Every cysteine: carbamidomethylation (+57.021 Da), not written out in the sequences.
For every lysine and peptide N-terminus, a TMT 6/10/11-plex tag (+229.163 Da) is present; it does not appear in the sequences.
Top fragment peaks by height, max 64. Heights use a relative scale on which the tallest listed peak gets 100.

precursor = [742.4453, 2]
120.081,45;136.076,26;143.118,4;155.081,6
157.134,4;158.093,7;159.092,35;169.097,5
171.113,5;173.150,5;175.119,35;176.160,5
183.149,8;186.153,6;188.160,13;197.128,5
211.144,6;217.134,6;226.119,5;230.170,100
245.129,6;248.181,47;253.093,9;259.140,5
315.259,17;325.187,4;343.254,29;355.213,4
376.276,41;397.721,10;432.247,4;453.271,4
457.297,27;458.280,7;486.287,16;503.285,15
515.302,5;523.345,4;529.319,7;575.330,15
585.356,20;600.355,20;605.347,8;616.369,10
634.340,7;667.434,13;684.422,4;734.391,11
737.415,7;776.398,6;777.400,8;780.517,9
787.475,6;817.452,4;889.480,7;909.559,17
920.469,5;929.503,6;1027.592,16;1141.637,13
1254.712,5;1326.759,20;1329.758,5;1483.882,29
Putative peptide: LNPILEWLTR
How sure: 99%
PTMs: only the fixed ones
Chemical formula: C67[13C]4H115N16[15N]O17
Calculated mass: 1482.8761 Da
Backbone bonds with an ion: 6 of 9
Precursor neutral mass: 1482.876 Da
Ion assignments: y1-NH3 158.093, Imm-W 159.092, y1 175.119, intact tag 230.170, y2-NH3 259.140, a1 315.259, internal NPI 325.187, b1 343.254, internal PILE 453.271, b2 457.297, y4 575.330, b4 667.434, b5 780.517, y6 817.452, b6 909.559, y8 1027.592, y9 1141.637, precursor 1483.882

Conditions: Sample conditions: organism: Eulimnogammarus cyaneus; material: whole body; mixed conditions: heat shock (24.6 °C, 24 h), control 6 °C before and after exposition, pooled reference. The proteins were cleaved with trypsin. Data acquired on Q Exactive. Where isotope peaks gave a fragment's charge, it was converted to its singly charged m/z.